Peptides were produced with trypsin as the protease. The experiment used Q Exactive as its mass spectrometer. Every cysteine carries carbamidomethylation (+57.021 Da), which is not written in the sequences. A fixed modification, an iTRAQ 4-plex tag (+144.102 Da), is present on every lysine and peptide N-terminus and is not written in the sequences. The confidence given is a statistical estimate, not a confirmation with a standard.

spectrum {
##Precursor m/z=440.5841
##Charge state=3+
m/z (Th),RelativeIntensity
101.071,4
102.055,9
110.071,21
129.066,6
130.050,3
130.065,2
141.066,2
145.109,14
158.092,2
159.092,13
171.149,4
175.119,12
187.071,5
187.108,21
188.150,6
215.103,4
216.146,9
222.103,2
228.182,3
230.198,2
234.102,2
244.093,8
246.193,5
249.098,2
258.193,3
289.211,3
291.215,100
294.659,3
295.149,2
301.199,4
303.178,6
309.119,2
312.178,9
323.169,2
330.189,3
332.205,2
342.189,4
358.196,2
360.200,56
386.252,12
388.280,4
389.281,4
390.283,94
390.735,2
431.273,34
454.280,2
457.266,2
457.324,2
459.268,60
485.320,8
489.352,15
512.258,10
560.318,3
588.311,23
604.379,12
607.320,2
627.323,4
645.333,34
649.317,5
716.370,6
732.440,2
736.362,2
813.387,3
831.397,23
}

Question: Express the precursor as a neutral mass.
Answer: 1318.730 Da, from (m/z − 1.00728) × 3.

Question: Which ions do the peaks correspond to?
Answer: {"291.215": "y1 +K", "390.283": "y2 +V", "489.352": "y3 +V", "604.379": "y4 +D", "732.440": "y6 +GA", "216.146": "b1 +A", "303.178": "b2 +S", "360.200": "b3 +G", "459.268": "b4 +V", "588.311": "b5 +E", "645.333": "b6 +G", "716.370": "b7 +A", "831.397": "b8 +D", "342.189": "b3-H2O", "627.323": "b6-H2O", "813.387": "b8-H2O", "188.150": "a1", "332.205": "a3", "431.273": "a4", "560.318": "a5", "101.071": "GA-CO internal", "129.066": "GA internal", "187.071": "EG internal", "187.108": "DV-CO internal", "215.103": "DV internal", "244.093": "GAD internal", "102.055": "imm. E", "145.109": "cleaved tag"}

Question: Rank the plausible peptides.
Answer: {"ASGVEGADVVK": "99%"}

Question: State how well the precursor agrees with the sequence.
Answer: The error is -2.4 ppm, given a calculated m/z of 440.5851.

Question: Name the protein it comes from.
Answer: Hexokinase-1 (Hk1, P17710), residues 233 to 243.